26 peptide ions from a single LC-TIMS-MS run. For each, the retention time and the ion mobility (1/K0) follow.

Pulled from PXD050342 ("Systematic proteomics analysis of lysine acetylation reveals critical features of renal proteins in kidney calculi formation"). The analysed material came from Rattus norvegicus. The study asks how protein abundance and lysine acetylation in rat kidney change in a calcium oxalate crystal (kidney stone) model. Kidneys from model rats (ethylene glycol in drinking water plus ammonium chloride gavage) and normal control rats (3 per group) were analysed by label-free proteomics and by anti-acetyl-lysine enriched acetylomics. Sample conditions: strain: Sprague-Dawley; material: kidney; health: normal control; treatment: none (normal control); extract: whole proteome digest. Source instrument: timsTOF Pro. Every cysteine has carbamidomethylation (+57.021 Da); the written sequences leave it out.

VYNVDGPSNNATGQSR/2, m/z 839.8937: 14.7 min, 1/K0 1.064
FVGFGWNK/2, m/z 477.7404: 52.0 min, 1/K0 0.825
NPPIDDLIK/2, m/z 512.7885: 48.0 min, 1/K0 0.876
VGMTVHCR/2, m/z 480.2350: 8.6 min, 1/K0 0.858
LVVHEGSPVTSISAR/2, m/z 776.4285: 30.4 min, 1/K0 1.060
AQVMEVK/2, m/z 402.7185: 12.8 min, 1/K0 0.780
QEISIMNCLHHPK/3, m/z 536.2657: 32.5 min, 1/K0 0.870
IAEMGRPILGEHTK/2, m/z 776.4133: 22.7 min, 1/K0 1.092
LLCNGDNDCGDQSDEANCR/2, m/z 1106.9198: 13.5 min, 1/K0 1.174
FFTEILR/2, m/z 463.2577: 57.6 min, 1/K0 0.823
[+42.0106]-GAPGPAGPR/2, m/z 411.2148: 7.5 min, 1/K0 0.766
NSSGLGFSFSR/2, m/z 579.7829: 46.6 min, 1/K0 0.905
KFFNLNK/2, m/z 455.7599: 24.3 min, 1/K0 0.804
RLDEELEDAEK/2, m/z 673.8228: 21.9 min, 1/K0 0.989
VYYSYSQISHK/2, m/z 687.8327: 21.7 min, 1/K0 1.019
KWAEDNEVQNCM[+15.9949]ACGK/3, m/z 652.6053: 20.5 min, 1/K0 0.890
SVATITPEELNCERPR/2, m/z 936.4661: 36.0 min, 1/K0 1.194
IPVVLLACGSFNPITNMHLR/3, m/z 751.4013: 79.7 min, 1/K0 1.010
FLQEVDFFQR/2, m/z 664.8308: 69.2 min, 1/K0 0.961
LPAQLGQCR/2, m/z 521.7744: 20.2 min, 1/K0 0.863
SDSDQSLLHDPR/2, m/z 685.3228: 18.9 min, 1/K0 1.012
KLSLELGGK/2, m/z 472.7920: 27.4 min, 1/K0 0.846
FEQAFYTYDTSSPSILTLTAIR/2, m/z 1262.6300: 80.3 min, 1/K0 1.358
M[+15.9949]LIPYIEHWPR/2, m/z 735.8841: 61.9 min, 1/K0 1.078
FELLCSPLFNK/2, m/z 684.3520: 77.6 min, 1/K0 0.988
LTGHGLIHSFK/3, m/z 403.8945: 19.9 min, 1/K0 0.768